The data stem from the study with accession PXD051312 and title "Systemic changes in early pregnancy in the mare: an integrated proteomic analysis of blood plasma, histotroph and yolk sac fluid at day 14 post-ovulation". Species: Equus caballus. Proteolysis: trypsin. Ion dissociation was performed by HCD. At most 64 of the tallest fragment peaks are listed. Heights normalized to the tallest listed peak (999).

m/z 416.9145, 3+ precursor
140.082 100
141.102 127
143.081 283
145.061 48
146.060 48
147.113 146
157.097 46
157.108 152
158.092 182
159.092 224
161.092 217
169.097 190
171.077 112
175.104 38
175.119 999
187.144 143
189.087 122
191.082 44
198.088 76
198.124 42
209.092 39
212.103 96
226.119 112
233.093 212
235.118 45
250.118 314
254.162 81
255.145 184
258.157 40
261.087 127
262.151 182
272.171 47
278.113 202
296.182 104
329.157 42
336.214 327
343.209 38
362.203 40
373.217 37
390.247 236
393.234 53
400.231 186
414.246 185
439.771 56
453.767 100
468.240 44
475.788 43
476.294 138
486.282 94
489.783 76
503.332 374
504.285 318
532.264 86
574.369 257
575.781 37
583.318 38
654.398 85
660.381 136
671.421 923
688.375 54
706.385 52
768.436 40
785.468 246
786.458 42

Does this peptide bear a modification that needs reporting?
No, none.

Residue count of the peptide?
It has 11 residues.

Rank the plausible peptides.
RRPPNTLAAPR
Confidence: 0.99

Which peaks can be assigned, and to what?
y(1) = 175.119, y(4) = 414.246, y(2)-NH3 = 255.145, y(1)-NH3 = 158.092, b(2)++ = 157.108, b(2)-NH3 = 296.182, b(8)++ = 453.767, b(4)++ = 254.162, b(3)-NH3 = 393.234, y(2) = 272.171, y(3) = 343.209

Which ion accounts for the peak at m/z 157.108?
Peak at m/z 157.108, assigned b(2)++: the first 2 residues (RR), charge 2+.

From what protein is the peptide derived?
SH3 and multiple ankyrin repeat domains 2 (SHANK2, A0A9L0RHX9), residues 462 to 472.